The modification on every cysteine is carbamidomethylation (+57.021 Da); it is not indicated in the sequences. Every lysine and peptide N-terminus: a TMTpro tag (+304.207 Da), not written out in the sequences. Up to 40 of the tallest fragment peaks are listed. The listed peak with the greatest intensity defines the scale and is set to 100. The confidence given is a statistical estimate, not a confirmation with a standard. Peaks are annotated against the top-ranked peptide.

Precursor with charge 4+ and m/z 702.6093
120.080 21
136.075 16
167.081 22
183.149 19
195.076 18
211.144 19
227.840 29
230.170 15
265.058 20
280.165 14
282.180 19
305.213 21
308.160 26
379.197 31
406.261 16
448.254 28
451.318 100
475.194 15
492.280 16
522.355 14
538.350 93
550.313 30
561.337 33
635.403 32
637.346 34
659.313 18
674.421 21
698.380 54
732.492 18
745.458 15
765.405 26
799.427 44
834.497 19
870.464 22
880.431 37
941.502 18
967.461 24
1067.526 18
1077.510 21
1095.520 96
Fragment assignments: {"y1": 451.318, "b8": 1095.520, "y2": 538.350, "y3": 698.380, "y4": 799.427, "b6": 880.431, "b4": 637.346, "b3": 550.313, "b5": 765.405, "b7": 967.461, "y5": 870.464, "b8-H2O": 1077.510, "whole tag": 305.213, "int PS[Phospho]": 265.058, "int PL-CO": 183.149, "int PL": 211.144, "int PLA": 282.180, "a8": 1067.526, "int PS[Phospho]PLAL": 659.313, "y6": 941.502, "b1": 406.261, "int PS[Phospho]PL": 475.194}
Match: TSGSQDSQPS[Phospho]PLALLAATCSK
Confidence: 0.99
Also possible: nothing close
Precursor error: +0.4 ppm
Matched intensity: 66%
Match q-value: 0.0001
Protein match: Transcription factor Sp4 (SP4, Q02446)
Organism: Homo sapiens
Precursor neutral mass: 2806.408 Da
Residues whose order the peaks leave open: S2-G3, P9-L15

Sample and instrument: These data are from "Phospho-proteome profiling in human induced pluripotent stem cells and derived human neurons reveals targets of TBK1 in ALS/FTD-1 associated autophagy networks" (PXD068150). The analysed material came from Homo sapiens. Recorded for this sample: method: TMTpro 18-plex, Orbitrap HCD MS2. The sample was digested using trypsin. The technique used to fragment the peptides was HCD.